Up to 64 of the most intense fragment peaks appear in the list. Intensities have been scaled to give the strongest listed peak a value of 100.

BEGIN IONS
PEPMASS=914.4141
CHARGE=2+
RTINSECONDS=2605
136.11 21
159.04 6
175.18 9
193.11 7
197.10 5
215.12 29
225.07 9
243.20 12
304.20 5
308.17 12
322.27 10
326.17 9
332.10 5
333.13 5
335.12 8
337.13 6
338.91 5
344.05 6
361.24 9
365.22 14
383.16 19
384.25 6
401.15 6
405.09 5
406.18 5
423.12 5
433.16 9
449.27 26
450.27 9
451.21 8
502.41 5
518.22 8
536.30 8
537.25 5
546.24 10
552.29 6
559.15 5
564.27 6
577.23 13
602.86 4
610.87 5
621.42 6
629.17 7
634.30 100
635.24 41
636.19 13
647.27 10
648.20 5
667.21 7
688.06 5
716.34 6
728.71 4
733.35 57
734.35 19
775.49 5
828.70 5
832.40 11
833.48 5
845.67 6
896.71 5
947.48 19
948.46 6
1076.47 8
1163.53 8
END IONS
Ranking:
1) ELTGYTSEDVVGQNC(cam)R, secure, 99%
Monoisotopic mass: 1826.8105 Da
Precursor mass error: +1.7 ppm
Share of listed intensity explained: 65%
Observed mass: 1826.814 Da
Residues the ladder does not order: E1-L2, T3-G4
Peak labels:
y5: 634.30
y6: 733.35
y5 iso1: 635.24
a2: 215.12
y3: 449.27
imm. Y: 136.11
b4-H2O: 383.16
y8: 947.48
y4: 577.23
b2: 243.20
y7: 832.40
b6-H2O: 647.27
b5-H2O: 546.24
b3-H2O: 326.17
b2-H2O: 225.07
y3 iso1: 450.27
y1: 175.18
a5: 536.30
y10: 1163.53
y9: 1076.47
y2: 335.12
y8 iso1: 948.46
b4: 401.15
b5: 564.27
y6-NH3: 716.34
y7 iso1: 833.48
b6-H2O iso1: 648.20

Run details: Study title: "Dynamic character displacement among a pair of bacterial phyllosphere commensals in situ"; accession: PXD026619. The study covers Rhizobium sp. Leaf68 and Sphingomonas sp. Leaf257. Digestion: trypsin. Fragmentation by HCD; spectra measured on Orbitrap Fusion. Low-resolution MS/MS; allow 0.5 m/z on fragment masses.